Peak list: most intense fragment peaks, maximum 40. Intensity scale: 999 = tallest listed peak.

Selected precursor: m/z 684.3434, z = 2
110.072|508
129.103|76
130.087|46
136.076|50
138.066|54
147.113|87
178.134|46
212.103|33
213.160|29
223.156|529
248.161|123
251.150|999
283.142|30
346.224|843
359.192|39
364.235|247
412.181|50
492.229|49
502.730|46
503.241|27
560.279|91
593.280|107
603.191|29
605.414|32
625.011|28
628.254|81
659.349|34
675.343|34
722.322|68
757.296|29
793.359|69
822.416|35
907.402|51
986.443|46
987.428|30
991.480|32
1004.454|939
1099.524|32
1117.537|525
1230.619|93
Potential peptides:
1) HLLPNAETDETK 99%
Theoretical neutral mass: 1366.6729 Da
Error: -0.4 ppm
Share of listed intensity explained: 92%
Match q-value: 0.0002
Protein: 14-3-3-like protein, putative (Tb11.02.4700, Q384Y3)
Protein positions: 112-123
Neutral mass: 1366.672 Da
Order not shown by the fragments: none
Peak identities:
| m/z | ion |
|---|---|
| 147.113 | y1 |
| 248.161 | y2 |
| 492.229 | y4 |
| 593.280 | y5 |
| 722.322 | y6 |
| 793.359 | y7 |
| 907.402 | y8 |
| 1004.454 | y9 |
| 502.730 | y9++ |
| 1117.537 | y10 |
| 1230.619 | y11 |
| 251.150 | b2 |
| 364.235 | b3 |
| 991.480 | b9 |
| 129.103 | y1-H2O |
| 130.087 | y1-NH3 |
| 359.192 | y3-H2O |
| 986.443 | y9-H2O |
| 987.428 | y9-NH3 |
| 1099.524 | y10-H2O |
| 346.224 | b3-H2O |
| 223.156 | a2 |
| 675.343 | p-H2O++ |
| 212.103 | int. PN |
| 283.142 | int. PNA |
| 412.181 | int. PNAE |
| 628.254 | int. PNAETD |
| 110.072 | immonium H |

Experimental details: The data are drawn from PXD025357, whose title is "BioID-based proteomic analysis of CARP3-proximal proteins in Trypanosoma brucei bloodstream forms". Source species: Trypanosoma brucei. Sample details: material: cells; time: bloodstream form. Protein digestion was performed with trypsin. MS/MS acquired on Q Exactive. The software merged each recognised isotope cluster into one peak at charge 1.